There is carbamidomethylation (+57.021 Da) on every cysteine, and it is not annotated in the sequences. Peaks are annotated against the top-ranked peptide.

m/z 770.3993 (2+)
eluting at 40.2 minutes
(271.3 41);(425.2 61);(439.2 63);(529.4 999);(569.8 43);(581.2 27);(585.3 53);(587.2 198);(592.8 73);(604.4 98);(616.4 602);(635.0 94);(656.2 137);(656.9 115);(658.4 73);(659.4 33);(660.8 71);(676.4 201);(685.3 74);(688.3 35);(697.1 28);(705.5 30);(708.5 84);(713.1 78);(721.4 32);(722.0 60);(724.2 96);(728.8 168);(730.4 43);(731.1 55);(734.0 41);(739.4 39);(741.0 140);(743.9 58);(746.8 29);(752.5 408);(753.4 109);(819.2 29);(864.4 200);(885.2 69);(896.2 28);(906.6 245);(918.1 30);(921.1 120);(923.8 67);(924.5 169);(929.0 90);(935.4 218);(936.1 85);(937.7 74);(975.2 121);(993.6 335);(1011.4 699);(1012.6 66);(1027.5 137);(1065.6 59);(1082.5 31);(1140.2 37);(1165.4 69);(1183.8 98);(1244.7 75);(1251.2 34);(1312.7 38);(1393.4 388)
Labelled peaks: 529.4 [y4] | 587.2 [b5-H2O] | 616.4 [y5] | 656.2 [y11^2+] | 658.4 [b6-H2O] | 676.4 [b6] | 713.1 [y12^2+] | 864.4 [y7] | 906.6 [b8-H2O] | 924.5 [b8] | 935.4 [y8] | 993.6 [b9-H2O] | 1011.4 [b9] | 1065.6 [y9-NH3] | 1082.5 [y9] | 1183.8 [y10] | 1393.4 [b12]
Candidate peptides:
1) DLQTFATFSPWVK: 99%
Calculated mass: 1538.7769 Da
Error: +4.6 ppm
Bond coverage: 9 of 12
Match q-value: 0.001
From protein: Nucleolar protein 56 (Tb08.10J17.600, Q580Z5)
Location: 36-48
Precursor neutral mass: 1538.784 Da

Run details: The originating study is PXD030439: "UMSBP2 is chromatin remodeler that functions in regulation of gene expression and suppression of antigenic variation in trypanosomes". Source organism: Trypanosoma brucei. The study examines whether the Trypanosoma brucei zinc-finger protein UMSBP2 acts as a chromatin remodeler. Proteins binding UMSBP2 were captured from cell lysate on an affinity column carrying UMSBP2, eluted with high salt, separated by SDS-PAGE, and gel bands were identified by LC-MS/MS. Proteins were digested with trypsin. Which instrument and fragmentation? LTQ Orbitrap and CID. Fragment masses are of low resolution, good to about 0.5 m/z.